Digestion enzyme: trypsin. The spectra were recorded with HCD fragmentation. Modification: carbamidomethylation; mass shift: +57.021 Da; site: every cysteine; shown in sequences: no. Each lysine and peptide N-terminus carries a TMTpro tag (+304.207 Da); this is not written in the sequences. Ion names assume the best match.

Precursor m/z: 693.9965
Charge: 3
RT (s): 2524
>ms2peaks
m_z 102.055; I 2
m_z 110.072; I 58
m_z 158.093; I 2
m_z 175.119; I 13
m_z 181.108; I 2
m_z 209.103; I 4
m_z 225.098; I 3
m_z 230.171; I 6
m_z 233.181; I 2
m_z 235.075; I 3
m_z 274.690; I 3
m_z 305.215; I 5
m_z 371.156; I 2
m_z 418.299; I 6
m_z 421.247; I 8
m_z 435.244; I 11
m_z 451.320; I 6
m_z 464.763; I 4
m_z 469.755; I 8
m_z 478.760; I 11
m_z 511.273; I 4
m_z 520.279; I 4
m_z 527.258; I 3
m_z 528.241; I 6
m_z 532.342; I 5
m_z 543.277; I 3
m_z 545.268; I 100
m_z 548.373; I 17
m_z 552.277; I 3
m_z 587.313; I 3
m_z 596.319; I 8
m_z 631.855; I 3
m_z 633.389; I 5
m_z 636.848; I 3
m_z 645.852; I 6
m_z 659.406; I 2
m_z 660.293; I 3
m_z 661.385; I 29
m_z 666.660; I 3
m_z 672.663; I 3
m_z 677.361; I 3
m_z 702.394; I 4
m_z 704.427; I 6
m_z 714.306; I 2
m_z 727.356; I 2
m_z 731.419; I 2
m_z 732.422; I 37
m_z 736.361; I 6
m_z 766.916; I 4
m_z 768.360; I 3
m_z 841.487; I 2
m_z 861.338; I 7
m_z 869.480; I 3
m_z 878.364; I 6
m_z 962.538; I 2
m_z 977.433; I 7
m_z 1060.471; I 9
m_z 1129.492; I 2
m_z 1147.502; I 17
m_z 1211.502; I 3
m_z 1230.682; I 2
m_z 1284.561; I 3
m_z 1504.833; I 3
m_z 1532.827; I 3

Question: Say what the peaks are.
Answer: {"175.119": "y(1)", "545.268": "y(5)", "660.293": "y(6)", "878.364": "y(7)", "977.433": "y(8)", "1211.502": "y(10)", "418.299": "b(1)", "532.342": "b(3)", "661.385": "b(4)", "732.422": "b(5)", "869.480": "b(6)", "435.244": "b(6)²⁺", "478.760": "b(7)²⁺", "552.277": "b(8)²⁺", "768.360": "b(11)²⁺", "158.093": "y(1)-NH3", "527.258": "y(5)-H2O", "528.241": "y(5)-NH3", "861.338": "y(7)-NH3", "1060.471": "y(9)-CH4SO", "1147.502": "y(10)-CH4SO", "1284.561": "y(11)-CH4SO", "469.755": "b(7)-H2O²⁺", "543.277": "b(8)-H2O²⁺", "633.389": "a(4)", "704.427": "a(5)", "841.487": "a(6)", "672.663": "precursor-CH4SO³⁺", "181.108": "int(AH-CO)", "209.103": "int(AH)", "225.098": "int(HS)", "235.075": "int(SM[+15.9949])", "371.156": "int(PSGE)", "102.055": "E immonium", "110.072": "H immonium", "305.215": "tag ion"}

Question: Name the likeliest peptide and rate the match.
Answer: LGGEAHSM[+15.9949]VW[+31.9898]DPSGER - 90%

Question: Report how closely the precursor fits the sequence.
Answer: The error is +1.2 ppm, given a calculated m/z of 693.9957.

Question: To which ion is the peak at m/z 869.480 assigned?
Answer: The signal at m/z 869.480 is annotated b(6): the first 6 residues (LGGEAH), charge 1+.

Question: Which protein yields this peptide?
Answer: Aladin (AAAS, Q9NRG9, Homo sapiens), residues 395 to 410.

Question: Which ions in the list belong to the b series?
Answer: b1, b3, b4, b5, b6, b7, b8 and b11.